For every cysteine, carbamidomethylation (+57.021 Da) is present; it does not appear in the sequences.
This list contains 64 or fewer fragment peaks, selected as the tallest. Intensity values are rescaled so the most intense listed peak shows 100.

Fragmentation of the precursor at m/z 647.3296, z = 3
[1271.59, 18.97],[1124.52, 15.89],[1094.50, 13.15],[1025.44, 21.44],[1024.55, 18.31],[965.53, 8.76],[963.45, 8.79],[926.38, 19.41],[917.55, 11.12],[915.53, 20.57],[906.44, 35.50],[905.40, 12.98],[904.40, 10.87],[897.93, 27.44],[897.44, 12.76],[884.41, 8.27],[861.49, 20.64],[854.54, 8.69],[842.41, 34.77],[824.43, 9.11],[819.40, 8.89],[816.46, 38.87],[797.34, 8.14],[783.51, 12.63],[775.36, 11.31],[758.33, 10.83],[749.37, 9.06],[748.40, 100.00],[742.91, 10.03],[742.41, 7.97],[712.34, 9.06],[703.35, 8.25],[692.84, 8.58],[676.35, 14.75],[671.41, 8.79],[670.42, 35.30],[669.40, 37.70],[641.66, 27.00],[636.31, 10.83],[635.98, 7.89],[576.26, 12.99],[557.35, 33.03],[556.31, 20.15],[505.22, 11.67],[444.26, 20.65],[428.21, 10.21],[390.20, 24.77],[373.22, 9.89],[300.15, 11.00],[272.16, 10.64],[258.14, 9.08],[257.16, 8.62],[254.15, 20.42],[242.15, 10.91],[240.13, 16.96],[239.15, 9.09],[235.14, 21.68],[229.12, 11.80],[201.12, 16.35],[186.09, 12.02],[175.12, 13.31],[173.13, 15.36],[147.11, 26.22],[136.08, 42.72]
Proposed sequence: KQADIIFVVEQAADNEK, carrying a sodium ion in place of a proton (+21.982 Da) at an undetermined site
ID confidence: 0.90
Precursor neutral mass: 1938.967 Da
Peak identities: 816.46 (b7), 669.40 (b6), 906.44 (y16^2), 842.41 (y15^2), 897.93 (y16-NH3^2), 641.66 (precursor-NH3^3), 147.11 (y1), 390.20 (y3), 1025.44 (y9), 915.53 (b8), 556.31 (b5), 926.38 (y8), 1271.59 (y11), 240.13 (b2-NH3), 201.12 (int. DI-CO), 1124.52 (y10), 576.26 (y5), 897.44 (b16^2), 229.12 (int. DI), 505.22 (y4), 775.36 (y7), 300.15 (int. ADI), 636.31 (y11^2), 758.33 (y7-NH3), 428.21 (int. QADI), 239.15 (b2-H2O), 258.14 (y2-H2O), 749.37 (y13^2), 257.16 (b2), 692.84 (y12^2)

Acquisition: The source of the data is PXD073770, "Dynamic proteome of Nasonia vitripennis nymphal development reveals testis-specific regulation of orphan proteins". organism=Nasonia vitripennis. Protein cleavage by trypsin. Data acquired on Q Exactive HF.